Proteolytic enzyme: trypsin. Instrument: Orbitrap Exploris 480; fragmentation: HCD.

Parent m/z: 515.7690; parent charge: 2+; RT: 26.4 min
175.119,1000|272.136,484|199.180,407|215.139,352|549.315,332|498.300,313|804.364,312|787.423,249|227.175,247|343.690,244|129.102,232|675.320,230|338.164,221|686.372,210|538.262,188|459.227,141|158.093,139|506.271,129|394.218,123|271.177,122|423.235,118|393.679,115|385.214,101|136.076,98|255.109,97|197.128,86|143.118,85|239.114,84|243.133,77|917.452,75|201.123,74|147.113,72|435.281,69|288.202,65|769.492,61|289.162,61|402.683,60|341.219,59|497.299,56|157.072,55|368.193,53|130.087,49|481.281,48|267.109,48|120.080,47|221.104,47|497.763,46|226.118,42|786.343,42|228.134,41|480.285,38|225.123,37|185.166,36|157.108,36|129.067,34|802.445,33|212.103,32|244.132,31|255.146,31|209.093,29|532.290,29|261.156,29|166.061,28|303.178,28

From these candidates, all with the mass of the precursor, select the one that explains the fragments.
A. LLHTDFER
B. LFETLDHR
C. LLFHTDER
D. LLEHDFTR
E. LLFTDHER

It's D: LLEHDFTR. Matched ions (b and y): 6 for A, 4 for B, 6 for C, 10 for D and 6 for E.

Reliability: firm, 99%
Peak assignments:
ion	m/z
y1	175.12
a2	199.18
internal LE-CO	215.14
y6	804.36
b2	227.18
y5	675.32
y5 2+	338.16
y4	538.26
y7 2+	459.23
y1-NH3	158.09
y3	423.24
y6-H2O 2+	393.68
internal EH-CO	239.11
internal LE	243.13
y7	917.45
y6 2+	402.68
internal EH	267.11
Imm-F	120.08
internal LE-H2O	225.12
y1-H2O	157.11